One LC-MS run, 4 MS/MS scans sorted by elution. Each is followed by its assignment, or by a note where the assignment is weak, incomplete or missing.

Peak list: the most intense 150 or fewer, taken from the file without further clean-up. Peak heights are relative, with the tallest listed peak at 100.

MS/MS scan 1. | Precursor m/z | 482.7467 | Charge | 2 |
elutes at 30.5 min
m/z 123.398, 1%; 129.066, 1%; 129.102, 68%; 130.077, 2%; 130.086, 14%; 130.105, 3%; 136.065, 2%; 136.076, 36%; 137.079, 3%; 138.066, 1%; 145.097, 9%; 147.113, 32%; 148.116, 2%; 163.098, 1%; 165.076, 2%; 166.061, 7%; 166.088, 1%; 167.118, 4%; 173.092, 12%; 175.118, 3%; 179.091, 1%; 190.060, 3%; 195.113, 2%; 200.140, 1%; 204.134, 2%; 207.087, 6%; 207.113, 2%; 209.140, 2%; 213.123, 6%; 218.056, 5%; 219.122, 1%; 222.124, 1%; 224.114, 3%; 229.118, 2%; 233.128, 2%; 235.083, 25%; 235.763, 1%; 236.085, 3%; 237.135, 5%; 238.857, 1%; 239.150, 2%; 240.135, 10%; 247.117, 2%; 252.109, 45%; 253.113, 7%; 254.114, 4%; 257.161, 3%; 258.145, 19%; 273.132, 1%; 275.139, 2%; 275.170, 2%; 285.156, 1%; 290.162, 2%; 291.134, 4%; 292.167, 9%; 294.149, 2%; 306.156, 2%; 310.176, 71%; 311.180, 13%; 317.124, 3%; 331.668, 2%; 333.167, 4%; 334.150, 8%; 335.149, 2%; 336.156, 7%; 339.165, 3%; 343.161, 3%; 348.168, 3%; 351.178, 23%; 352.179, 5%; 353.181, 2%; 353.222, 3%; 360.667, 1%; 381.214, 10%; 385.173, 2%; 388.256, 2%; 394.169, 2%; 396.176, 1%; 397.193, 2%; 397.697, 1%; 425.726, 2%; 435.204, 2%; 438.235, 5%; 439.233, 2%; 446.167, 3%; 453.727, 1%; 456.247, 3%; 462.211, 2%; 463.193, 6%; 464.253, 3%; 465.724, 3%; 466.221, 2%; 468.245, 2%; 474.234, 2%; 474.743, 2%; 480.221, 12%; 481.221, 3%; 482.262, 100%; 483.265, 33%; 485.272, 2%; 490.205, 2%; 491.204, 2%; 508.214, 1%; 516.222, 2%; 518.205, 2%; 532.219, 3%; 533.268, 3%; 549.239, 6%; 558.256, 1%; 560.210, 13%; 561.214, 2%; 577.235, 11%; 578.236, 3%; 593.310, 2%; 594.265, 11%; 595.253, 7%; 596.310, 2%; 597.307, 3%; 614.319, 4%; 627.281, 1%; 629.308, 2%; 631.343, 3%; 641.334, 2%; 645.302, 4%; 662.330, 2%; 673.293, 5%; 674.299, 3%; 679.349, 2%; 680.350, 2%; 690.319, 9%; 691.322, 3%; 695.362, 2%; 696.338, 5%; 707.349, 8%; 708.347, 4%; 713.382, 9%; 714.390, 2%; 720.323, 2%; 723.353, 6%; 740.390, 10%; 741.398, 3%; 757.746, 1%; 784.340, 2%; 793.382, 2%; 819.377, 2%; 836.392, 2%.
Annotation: {"129.102": "y1-H2O", "252.109": "b2", "147.113": "y1", "235.083": "b2-NH3", "351.178": "b3", "258.145": "y2-NH3", "130.086": "y1-NH3", "560.210": "b5-NH3", "480.221": "b4", "577.235": "b5", "713.382": "y6", "690.319": "b6", "334.150": "b3-NH3", "253.113": "b2 isotope", "549.239": "a5", "463.193": "b4-NH3", "673.293": "b6-NH3", "352.179": "b3 isotope", "614.319": "y5", "333.167": "b3-H2O", "224.114": "a2", "578.236": "b5 isotope", "236.085": "b2-NH3 isotope", "257.161": "y2-H2O", "691.322": "b6 isotope", "339.165": "int. N[Ammonia-loss]LQ", "130.105": "y1-H2O isotope", "674.299": "b6-NH3 isotope", "481.221": "b4 isotope", "425.726": "y7²⁺", "662.330": "a6", "353.181": "b3 2nd isotope", "474.234": "precursor-NH3²⁺", "388.256": "y3", "148.116": "y1 isotope", "561.214": "b5-NH3 isotope", "462.211": "b4-H2O", "596.310": "y5-H2O", "468.245": "y4-NH3", "275.170": "y2", "714.390": "y6 isotope", "485.272": "y4"}
Peptide: NHVEN[Ammonia-loss]LQK
Confidence: likely
Next best: -
Measured neutral mass: 963.479 Da

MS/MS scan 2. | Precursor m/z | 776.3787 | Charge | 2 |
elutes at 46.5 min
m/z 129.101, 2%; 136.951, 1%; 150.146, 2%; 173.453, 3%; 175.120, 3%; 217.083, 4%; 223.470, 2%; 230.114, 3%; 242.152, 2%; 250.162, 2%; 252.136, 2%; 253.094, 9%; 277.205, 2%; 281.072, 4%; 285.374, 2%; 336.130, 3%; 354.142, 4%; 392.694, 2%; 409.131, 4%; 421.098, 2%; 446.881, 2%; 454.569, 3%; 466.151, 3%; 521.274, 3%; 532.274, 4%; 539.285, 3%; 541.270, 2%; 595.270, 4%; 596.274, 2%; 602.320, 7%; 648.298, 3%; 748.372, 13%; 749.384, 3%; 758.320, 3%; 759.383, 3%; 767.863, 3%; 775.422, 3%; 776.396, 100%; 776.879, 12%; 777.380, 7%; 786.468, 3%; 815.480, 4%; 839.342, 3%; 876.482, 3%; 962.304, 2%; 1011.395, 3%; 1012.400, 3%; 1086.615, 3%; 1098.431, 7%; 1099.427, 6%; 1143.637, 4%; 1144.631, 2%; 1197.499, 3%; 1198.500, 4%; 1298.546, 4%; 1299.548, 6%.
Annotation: {"748.372": "y6", "1143.637": "y10", "281.072": "b2", "409.131": "b3", "1086.615": "y9", "876.482": "y7", "466.151": "b4", "767.863": "precursor-NH3²⁺", "175.120": "y1", "1144.631": "y10 isotope"}
Peptide: C[Pyro-carbamidomethyl]HQGPIKPYQQGR
Confidence: likely
Next best: -
Measured neutral mass: 1550.743 Da

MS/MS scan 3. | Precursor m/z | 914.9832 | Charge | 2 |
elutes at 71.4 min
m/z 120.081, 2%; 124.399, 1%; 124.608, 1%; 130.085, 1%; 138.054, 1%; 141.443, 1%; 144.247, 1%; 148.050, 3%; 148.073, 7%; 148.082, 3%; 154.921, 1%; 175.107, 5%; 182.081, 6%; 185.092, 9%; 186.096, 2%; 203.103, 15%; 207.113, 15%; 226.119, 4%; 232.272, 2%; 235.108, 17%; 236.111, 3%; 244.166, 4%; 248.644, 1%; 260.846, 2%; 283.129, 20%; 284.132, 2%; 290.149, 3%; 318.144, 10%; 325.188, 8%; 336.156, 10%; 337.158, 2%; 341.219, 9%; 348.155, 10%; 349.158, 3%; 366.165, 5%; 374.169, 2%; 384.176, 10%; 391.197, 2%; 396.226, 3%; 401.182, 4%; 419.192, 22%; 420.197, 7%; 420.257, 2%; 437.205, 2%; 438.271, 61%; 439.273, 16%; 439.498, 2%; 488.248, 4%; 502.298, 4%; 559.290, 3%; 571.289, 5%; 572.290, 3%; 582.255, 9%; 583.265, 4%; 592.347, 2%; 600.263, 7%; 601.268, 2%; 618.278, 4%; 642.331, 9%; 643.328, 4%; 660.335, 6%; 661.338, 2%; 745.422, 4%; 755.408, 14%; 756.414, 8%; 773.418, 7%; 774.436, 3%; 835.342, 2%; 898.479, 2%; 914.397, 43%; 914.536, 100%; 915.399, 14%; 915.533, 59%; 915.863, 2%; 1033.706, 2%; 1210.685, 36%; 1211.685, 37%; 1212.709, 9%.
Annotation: no assignments
Peptide: unidentified
Measured neutral mass: 1827.952 Da

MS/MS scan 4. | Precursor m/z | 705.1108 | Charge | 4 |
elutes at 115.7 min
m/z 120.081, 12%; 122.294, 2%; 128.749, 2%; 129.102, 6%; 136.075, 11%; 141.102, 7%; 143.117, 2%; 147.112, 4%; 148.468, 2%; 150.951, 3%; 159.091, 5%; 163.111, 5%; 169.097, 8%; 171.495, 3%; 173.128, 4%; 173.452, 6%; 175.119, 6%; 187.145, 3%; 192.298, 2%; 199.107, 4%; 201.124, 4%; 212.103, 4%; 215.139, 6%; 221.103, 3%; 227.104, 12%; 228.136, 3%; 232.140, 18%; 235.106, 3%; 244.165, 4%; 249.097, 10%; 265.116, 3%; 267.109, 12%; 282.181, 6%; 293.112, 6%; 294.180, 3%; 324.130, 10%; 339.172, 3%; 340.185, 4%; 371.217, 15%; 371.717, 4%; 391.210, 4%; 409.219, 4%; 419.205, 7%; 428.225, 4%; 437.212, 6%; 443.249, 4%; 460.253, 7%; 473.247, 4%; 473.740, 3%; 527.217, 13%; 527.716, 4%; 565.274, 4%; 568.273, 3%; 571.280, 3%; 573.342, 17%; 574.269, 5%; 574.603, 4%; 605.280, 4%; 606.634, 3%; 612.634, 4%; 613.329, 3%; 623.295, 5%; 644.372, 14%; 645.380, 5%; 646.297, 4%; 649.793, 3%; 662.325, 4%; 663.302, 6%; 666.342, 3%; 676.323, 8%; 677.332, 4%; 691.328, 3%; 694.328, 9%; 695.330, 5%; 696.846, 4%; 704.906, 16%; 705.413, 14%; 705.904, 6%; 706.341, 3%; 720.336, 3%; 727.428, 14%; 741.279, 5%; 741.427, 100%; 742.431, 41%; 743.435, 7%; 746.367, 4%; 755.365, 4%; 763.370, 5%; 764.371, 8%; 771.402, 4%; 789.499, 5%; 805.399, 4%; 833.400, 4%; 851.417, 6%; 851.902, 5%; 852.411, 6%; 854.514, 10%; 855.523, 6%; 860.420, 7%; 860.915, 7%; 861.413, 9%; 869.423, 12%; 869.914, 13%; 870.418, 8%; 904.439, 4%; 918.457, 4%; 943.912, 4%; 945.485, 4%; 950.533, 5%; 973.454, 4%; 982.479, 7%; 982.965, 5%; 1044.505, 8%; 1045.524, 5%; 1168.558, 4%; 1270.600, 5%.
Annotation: {"741.427": "y7", "742.431": "y7 isotope", "232.140": "y2", "573.342": "y5", "371.217": "y7²⁺", "644.372": "y6", "120.081": "Imm-F", "869.423": "b15²⁺", "267.109": "b2", "227.104": "int. PE", "854.514": "y8", "324.130": "b3", "249.097": "b2-H2O", "694.328": "b6", "861.413": "b15-H2O²⁺ 2nd isotope", "676.323": "b6-H2O", "169.097": "int. AP", "982.479": "b17²⁺", "860.420": "b15-H2O²⁺", "860.915": "b15-H2O²⁺ isotope", "743.435": "y7 2nd isotope", "419.205": "b4-H2O", "141.102": "int. AP-CO", "460.253": "y4", "437.212": "b4", "282.181": "int. IPA", "855.523": "y8 isotope", "175.119": "y1", "159.091": "Imm-W", "645.380": "y6 isotope", "623.295": "b5", "695.330": "b6 isotope", "605.280": "b5-H2O", "371.717": "y7²⁺ isotope", "973.454": "b17-H2O²⁺", "409.219": "a4", "755.365": "b13-NH3²⁺", "677.332": "b6-H2O isotope", "212.103": "int. PN", "340.185": "int. PEI", "199.107": "int. PE-CO", "666.342": "a6", "228.136": "int. NL"}
Peptide: EHGLWAPNLHFHSPNPEIPALLDGR
Confidence: confident
Next best: -
Precursor error: -0.2 ppm
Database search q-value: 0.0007
Measured neutral mass: 2816.414 Da

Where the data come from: The sample derives from Homo sapiens. Sample conditions: strain: HEK293T; material: cells; genotype: 3x-FLAG-viperin overexpression; treatment: anti-FLAG pull-down; extract: anti-FLAG immunoprecipitation. The proteins had been digested by trypsin. Recorded with HCD fragmentation (instrument: Orbitrap Fusion).